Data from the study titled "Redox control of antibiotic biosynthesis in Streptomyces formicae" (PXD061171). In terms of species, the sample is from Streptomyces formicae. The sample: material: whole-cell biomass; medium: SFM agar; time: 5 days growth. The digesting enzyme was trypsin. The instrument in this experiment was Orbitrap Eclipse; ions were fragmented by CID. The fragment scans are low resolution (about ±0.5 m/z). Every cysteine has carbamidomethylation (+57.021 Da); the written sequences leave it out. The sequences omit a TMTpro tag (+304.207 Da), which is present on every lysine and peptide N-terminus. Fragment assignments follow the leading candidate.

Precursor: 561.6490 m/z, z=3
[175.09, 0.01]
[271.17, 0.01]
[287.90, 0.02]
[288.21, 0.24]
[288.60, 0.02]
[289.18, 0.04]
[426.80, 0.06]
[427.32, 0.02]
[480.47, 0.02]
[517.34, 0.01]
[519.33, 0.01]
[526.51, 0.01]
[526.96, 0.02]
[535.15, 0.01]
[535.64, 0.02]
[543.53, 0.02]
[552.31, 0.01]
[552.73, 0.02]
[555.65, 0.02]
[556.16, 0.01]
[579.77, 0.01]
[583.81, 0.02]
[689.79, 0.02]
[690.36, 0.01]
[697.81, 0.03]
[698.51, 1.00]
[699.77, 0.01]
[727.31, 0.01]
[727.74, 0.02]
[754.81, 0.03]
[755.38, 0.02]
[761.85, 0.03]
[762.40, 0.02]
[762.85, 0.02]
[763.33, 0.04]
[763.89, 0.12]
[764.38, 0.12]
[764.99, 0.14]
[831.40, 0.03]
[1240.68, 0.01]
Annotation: y2 288.21 | b2++ 426.80 | b7++ 698.51 | b8++ 754.81 | y7 831.40
Match: KDANENDLR - firm, 99%
Calculated mass: 1681.9244 Da; Mass error: +0.4 ppm; Matched intensity: 59%; Cleavages seen: 3 of 8; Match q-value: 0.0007; From protein: Pyruvate, phosphate dikinase (KY5_2558, A0A291Q7S1); Taxon: Streptomyces formicae; Precursor neutral mass: 1681.925 Da